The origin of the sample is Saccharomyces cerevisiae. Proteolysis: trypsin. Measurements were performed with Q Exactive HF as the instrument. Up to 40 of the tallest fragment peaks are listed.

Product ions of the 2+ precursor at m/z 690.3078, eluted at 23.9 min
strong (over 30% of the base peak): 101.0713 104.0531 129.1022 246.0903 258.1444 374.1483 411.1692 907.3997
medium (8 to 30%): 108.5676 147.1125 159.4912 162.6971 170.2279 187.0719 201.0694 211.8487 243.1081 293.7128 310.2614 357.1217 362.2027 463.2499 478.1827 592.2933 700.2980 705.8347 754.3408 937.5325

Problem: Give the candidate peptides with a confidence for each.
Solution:
#1 MNQVGEEETSQK (0.99)

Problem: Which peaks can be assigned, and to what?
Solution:
101.0713 → immonium Q
104.0531 → immonium M
129.1022 → y1-H2O
147.1125 → y1
187.0719 → int GE
243.1081 → int NQ
246.0903 → b2
258.1444 → y2-NH3
357.1217 → b3-NH3
362.2027 → y3
374.1483 → b3
463.2499 → y4
592.2933 → y5
907.3997 → y8

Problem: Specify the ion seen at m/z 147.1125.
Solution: Ion y1 is the peak at m/z 147.1125: the last residue (K), charge 1+.